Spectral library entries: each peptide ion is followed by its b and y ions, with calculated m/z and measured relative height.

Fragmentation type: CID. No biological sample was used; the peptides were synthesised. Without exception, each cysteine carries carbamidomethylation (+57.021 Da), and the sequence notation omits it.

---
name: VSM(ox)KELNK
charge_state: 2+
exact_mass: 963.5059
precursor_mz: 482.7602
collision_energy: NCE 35
mz_array: [147.113,187.108,252.145,261.156,296.144,316.192,334.143,374.240,389.710,409.707,433.226,462.238,503.282,591.281,631.377,704.365,778.413,818.408,865.445]
intensity_array: [783,745,167,1279,44,360,349,1994,5322,375,9999,781,1981,1493,2827,1742,2014,2253,1050]
label: ["y1","b2","y4(2+)","y2","b5(2+)","y5(2+)","b3","y3","y6(2+)","b7(2+)","y7(2+)","b4","y4","b5","y5","b6","y6","b7","y7"]

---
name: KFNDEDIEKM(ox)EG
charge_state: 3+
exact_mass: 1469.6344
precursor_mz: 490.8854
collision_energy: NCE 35
mz_array: [205.082,240.610,253.124,276.171,305.131,317.645,361.673,375.159,390.214,419.187,431.701,480.212,483.708,496.222,505.241,541.221,560.269,598.243,609.255,633.787,634.283,671.777,698.308,722.339,749.310,837.366,862.394,991.437,1119.532]
intensity_array: [195,217,11,224,1230,446,3298,1297,330,1079,3879,5039,376,612,467,320,177,347,9999,2359,2656,2092,7167,722,9174,300,1814,63,368]
label: ["y2","y4(2+)","b4(2+)","b2","y5(2+)","b5(2+)","y6(2+)","b6(2+)","b3","y7(2+)","b7(2+)","y4","y8(2+)","b8(2+)","b4","y9(2+)","b9(2+)","y10(2+)","y5","b10(2+)","b5","y11(2+)","b11(2+)","y6","b6","y7","b7","b8","b9"]

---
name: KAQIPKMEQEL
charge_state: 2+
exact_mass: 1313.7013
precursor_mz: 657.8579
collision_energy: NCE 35
mz_array: [200.139,261.145,328.198,389.194,389.203,399.239,441.282,463.760,494.263,518.246,527.789,538.335,558.292,592.311,593.810,649.286,666.430,777.381,797.470,874.434,926.513,987.518,1054.571,1115.577,1183.614,1186.614]
intensity_array: [646,280,565,657,657,294,5444,167,249,774,1431,516,466,3825,1440,6855,342,626,748,9999,1601,1434,1053,597,277,2035]
label: ["b2","y2","b3","y6(2+)","y3","b7(2+)","b4","b8(2+)","y8(2+)","y4","b9(2+)","b5","y9(2+)","b10(2+)","y10(2+)","y5","b6","y6","b7","y7","b8","y8","b9","y9","b10","y10"]

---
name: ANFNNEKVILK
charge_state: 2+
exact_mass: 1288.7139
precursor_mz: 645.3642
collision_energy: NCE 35
mz_array: [186.087,260.197,333.156,365.247,373.281,422.269,447.199,459.227,472.349,479.290,552.824,561.242,572.311,600.444,609.846,690.284,729.487,818.379,843.530,917.448,957.573,1030.532,1104.641,1143.616]
intensity_array: [368,2795,559,182,1894,81,1221,563,2466,1488,9999,746,1047,3818,5795,846,1213,1012,3044,2529,4577,5327,1747,5473]
label: ["b2","y2","b3","y6(2+)","y3","y7(2+)","b4","b8(2+)","y4","y8(2+)","y9(2+)","b5","b10(2+)","y5","y10(2+)","b6","y6","b7","y7","b8","y8","b9","y9","b10"]

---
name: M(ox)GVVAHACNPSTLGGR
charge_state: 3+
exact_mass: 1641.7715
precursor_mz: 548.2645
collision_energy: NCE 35
mz_array: [175.119,205.064,232.140,252.150,289.162,295.666,304.133,306.152,344.193,401.214,402.246,403.201,421.686,474.238,478.707,481.230,503.294,516.748,527.234,570.750,585.278,590.326,611.297,620.796,621.274,670.330,677.816,682.334,687.378,706.326,719.865,734.837,748.375,801.421,842.365,956.408,961.452,1032.489,1140.492,1169.548,1241.540]
intensity_array: [62,676,138,32,1422,4,1915,147,1730,357,1207,558,311,172,1327,310,1988,1819,9999,855,559,648,491,2491,2491,9418,256,147,2807,172,1477,108,1682,535,304,925,110,43,41,18,10]
label: ["y1","b2","y2","y5(2+)","y3","y6(2+)","b3","b6(2+)","y7(2+)","y8(2+)","y4","b4","b8(2+)","b5","b9(2+)","y9(2+)","y5","y10(2+)","b10(2+)","b11(2+)","y11(2+)","y6","b6","y12(2+)","b12(2+)","y13(2+)","b13(2+)","b7","y7","b14(2+)","y14(2+)","b15(2+)","y15(2+)","y8","b8","b9","y9","y10","b11","y11","b12"]

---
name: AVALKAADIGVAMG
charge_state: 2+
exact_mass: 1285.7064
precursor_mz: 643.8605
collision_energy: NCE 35
mz_array: [207.080,242.150,278.117,313.205,355.234,377.185,427.261,434.207,483.329,505.306,523.289,540.824,547.291,554.366,558.808,606.344,608.342,625.403,662.318,733.355,740.430,804.392,853.514,910.536,932.487,1009.604,1045.571,1080.641,1116.608,1215.677]
intensity_array: [638,262,1185,176,489,211,56,2766,463,3239,183,9999,2021,633,454,8241,293,3945,1743,358,2375,814,5942,963,541,4033,267,4907,192,4]
label: ["y2","b3","y3","b7(2+)","b4","y4","b9(2+)","y5","b5","b11(2+)","y11(2+)","b12(2+)","y6","b6","y12(2+)","b13(2+)","y13(2+)","b7","y7","y8","b8","y9","b9","b10","y10","b11","y11","b12","y12","y13"]

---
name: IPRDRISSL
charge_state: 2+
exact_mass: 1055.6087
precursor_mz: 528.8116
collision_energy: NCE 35
mz_array: [211.144,219.134,288.179,306.166,319.690,345.693,367.245,376.232,419.250,419.748,423.743,463.264,472.270,482.272,575.351,638.373,690.378,751.457,838.489,846.479,925.521,943.532]
intensity_array: [62,197,43,130,407,45,233,88,63,365,419,2235,9999,1311,1294,96,506,14,48,35,51,34]
label: ["b2","y2","y5(2+)","y3","b5(2+)","y6(2+)","b3","b6(2+)","y4","b7(2+)","y7(2+)","b8(2+)","y8(2+)","b4","y5","b5","y6","b6","b7","y7","b8","y8"]

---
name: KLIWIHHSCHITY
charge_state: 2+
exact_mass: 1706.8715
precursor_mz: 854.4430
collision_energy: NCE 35
mz_array: [355.270,396.213,396.250,459.200,508.295,533.272,541.350,584.272,588.311,654.434,656.840,677.311,693.302,713.382,733.854,763.906,780.334,790.396,791.493,917.393,928.552,1015.584,1054.452,1167.536,1175.614,1312.673,1353.616,1425.757,1466.700,1579.784]
intensity_array: [504,378,378,340,4428,697,1542,122,438,1727,5214,108,583,9999,1070,9813,1490,2859,1964,2138,1525,804,3252,1310,587,373,1113,131,207,48]
label: ["b3","y3","b6(2+)","y7(2+)","b8(2+)","y4","b4","y9(2+)","b9(2+)","b5","b10(2+)","y10(2+)","y5","b11(2+)","y11(2+)","b12(2+)","y6","y12(2+)","b6","y7","b7","b8","y8","y9","b9","b10","y10","b11","y11","y12"]